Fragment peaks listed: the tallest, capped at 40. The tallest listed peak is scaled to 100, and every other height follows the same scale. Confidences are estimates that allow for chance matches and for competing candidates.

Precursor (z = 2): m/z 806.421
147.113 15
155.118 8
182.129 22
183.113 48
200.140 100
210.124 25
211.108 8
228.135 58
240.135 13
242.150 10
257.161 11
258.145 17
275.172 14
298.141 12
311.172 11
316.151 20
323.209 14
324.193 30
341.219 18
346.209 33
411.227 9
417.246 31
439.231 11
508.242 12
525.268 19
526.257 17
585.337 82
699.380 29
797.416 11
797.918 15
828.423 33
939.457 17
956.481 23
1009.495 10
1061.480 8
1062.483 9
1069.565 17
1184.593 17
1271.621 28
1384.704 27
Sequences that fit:
#1 QVLSDLQENPAAAQK (almost certain)
Modifications: none
Calculated monoisotopic mass: 1610.8264 Da
Backbone bonds with an ion: 12 of 14
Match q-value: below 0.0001
Observed mass: 1610.827 Da
Stretches of unproven order: Q1-V2, P10-A11
Fragment matches: 200.140: a2; 585.337: y6; 228.135: b2; 346.209: y3; 828.423: y8; 417.246: y4; 324.193: b3-NH3; 699.380: y7; 1271.621: y12; 1384.704: y13; 210.124: b2-H2O; 956.481: y9; 316.151: internal LSD; 525.268: b5-H2O; 341.219: b3; 939.457: y9-NH3; 258.145: y2-NH3; 526.257: b5-NH3; 1069.565: y10; 1184.593: y11; 797.918: parent-H2O++ isotope; 147.113: y1; 275.172: y2; 323.209: b3-H2O; 240.135: internal PAA; 298.141: internal LSD-H2O; 311.172: internal PAAA; 797.416: parent-H2O++; 257.161: y2-H2O; 439.231: internal PAAAQ; 242.150: internal LQ; 1009.495: b9-H2O; 411.227: b4-NH3; 211.108: b2-NH3

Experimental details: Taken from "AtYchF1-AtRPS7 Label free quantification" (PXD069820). Material from Arabidopsis thaliana was analysed. The sample: material: whole seedlings; time: 11 days old. The enzyme used for digestion was trypsin. Spectra were recorded on Orbitrap Fusion Lumos using HCD fragmentation.